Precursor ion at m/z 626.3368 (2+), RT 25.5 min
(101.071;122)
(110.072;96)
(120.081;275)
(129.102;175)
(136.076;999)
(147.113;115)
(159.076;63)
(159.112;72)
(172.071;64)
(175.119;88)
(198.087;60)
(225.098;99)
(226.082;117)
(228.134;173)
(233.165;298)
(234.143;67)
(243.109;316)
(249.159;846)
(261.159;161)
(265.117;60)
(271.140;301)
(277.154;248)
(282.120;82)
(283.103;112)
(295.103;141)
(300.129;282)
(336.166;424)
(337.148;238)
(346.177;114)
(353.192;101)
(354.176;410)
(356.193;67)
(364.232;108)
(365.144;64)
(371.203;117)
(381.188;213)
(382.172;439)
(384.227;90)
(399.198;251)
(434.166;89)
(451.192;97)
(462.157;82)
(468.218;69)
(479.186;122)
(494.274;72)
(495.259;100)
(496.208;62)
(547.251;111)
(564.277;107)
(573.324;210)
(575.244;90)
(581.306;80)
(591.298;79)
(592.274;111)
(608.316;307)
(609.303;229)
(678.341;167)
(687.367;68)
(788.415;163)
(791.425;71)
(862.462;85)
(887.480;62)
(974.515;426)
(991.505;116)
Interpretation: FLEAISTGAAGSK
How sure: 0.90
Chemical formula: C55H90N14O19
Precursor error: +6.7 ppm
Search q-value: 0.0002
Order not shown by the fragments: F1-L2, S6-G11
Assignments: 120.081 imm. F | 129.102 y1-H2O+ | 147.113 y1+ | 233.165 a2+ | 234.143 y2+ | 261.159 b2+ | 678.341 y8+ | 791.425 y9+ | 862.462 y10+ | 991.505 y11+
Another precursor seems to contribute: YLSVTNPELSK [z=2] - 277.154 b2+ | 573.324 y5+ | 687.367 y6+ | 788.415 y7+ | 887.480 y8+ | 974.515 y9+

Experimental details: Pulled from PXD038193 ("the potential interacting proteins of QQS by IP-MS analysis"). Sample: Arabidopsis thaliana. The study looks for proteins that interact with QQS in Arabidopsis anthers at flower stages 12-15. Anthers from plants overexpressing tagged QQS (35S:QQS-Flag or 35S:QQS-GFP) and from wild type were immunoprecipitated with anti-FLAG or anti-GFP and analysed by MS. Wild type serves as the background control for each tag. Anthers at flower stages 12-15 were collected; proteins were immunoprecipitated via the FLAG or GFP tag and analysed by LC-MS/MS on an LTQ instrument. Experimental condition: material: anthers; time: flower stage 12-15; genotype: wild type; extract: anti-FLAG immunoprecipitation. Proteins were digested with trypsin. Spectra were acquired by HCD fragmentation; the instrument was LTQ.